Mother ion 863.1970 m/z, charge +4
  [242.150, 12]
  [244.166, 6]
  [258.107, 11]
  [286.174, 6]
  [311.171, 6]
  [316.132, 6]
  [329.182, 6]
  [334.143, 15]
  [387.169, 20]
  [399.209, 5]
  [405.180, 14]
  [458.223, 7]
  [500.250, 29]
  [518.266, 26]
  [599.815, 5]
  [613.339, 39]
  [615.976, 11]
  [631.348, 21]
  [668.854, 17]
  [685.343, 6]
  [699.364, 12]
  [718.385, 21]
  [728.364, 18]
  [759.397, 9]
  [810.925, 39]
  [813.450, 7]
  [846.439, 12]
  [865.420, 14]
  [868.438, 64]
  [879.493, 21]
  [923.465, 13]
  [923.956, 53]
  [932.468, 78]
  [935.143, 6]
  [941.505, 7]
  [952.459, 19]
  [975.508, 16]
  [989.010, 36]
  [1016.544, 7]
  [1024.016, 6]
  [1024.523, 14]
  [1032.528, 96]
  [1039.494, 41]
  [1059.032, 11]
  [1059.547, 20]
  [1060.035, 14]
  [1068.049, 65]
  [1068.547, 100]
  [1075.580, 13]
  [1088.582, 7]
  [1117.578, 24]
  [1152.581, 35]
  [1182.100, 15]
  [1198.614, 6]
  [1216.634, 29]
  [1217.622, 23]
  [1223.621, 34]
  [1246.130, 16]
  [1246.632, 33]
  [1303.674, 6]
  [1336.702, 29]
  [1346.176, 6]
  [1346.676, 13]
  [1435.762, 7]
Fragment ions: 242.150 [internal LQ], 258.107 [internal GAE], 286.174 [internal TAL], 311.171 [internal LQS-H2O], 316.132 [b3-H2O], 329.182 [internal LQS], 334.143 [b3], 387.169 [b4-H2O], 399.209 [y3], 405.180 [b4], 518.266 [b5], 613.339 [y5], 631.348 [b6], 668.854 [y12++], 718.385 [y13++], 728.364 [y6], 810.925 [y15++], 846.439 [b8], 865.420 [y7], 868.438 [y16++], 923.465 [y17-H2O++], 923.956 [y17-NH3++], 932.468 [y17++], 941.505 [b9-H2O], 952.459 [y8], 989.010 [y18++], 1016.544 [b10], 1024.016 [y19-NH3++], 1024.523 [y19-NH3++ M+1], 1032.528 [y19++], 1039.494 [y9], 1059.032 [y20-H2O++], 1068.049 [y20++], 1068.547 [y20++ M+1], 1117.578 [y21++], 1152.581 [y10], 1182.100 [y22++], 1198.614 [b12-H2O], 1216.634 [b12], 1217.622 [y23++], 1223.621 [y11], 1246.130 [y24++], 1246.632 [y24++ M+1], 1336.702 [y12], 1346.176 [y26++], 1346.676 [y26++ M+1], 1435.762 [y13]
Ranked matches:
1) TMTALLQSLGAEVASLQDGQVLALSSHDLTSHR (confidence 0.99)
Mods: none
Molecular formula: C146H245N43O51S
Theoretical neutral mass: 3448.7620 Da
Mass error: -0.9 ppm
Share of listed intensity explained: 86%
Bond coverage: 26 of 32
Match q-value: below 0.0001
Protein: UDP-N-acetylglucosamine 1-carboxyvinyltransferase (murA, A1B3F9)
Observed mass: 3448.759 Da
Order not shown by the fragments: T1-T3, G19-Q20, L29-T30, S31-R33

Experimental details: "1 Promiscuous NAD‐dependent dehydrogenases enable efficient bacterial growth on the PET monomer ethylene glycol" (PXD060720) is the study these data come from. Sample from Paracoccus denitrificans SD1. Cleavage enzyme: trypsin. Instrument: Orbitrap Exploris 480; fragmentation: HCD.